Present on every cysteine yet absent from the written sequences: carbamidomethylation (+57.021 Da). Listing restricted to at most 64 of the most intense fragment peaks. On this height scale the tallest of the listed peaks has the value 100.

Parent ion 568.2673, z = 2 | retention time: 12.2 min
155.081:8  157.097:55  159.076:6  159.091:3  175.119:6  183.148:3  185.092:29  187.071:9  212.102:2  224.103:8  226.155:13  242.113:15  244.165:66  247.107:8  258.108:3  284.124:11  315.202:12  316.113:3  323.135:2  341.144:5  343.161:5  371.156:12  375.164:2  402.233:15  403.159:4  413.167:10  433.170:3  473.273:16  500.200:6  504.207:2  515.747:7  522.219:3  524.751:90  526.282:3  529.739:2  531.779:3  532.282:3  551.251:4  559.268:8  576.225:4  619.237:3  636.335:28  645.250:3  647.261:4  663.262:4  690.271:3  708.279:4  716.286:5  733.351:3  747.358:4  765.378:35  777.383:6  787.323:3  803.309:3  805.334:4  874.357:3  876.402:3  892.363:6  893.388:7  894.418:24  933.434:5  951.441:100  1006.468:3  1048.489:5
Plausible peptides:
1. SPGEEYASAPK	99%
Mods: none
Chemical formula: C49H74N12O19
Theoretical neutral mass: 1134.5193 Da
Fragment assignments: y2 244.165; y3 315.202; y4 402.233; y5 473.273; y6 636.335; y7 765.378; y8 894.418; y9 951.441; y10 1048.489; y10++ 524.751; b2 185.092; b3 242.113; b4 371.156; b5 500.200; b6 663.262; b9 892.363; y2-H2O 226.155; y8-H2O 876.402; y9-H2O 933.434; y10-H2O++ 515.747; b3-H2O 224.103; b6-H2O 645.250; b7-H2O 716.286; b9-H2O 874.357; a2 157.097; a4 343.161; internal PG 155.081; internal AS 159.076; internal GE 187.071; internal PGE 284.124; internal GEE 316.113; internal PGEE 413.167; internal PGEEY 576.225

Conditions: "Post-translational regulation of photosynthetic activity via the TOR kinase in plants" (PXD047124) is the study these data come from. The sample was prepared from Nicotiana benthamiana. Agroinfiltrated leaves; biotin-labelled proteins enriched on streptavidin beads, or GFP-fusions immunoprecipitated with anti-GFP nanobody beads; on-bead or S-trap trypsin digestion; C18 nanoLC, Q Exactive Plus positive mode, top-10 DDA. Recorded for this sample: material: leaf; treatment: biotin labelling; extract: streptavidin enrichment of biotinylated proteins. Cleavage enzyme: trypsin. How were the ions fragmented? By HCD.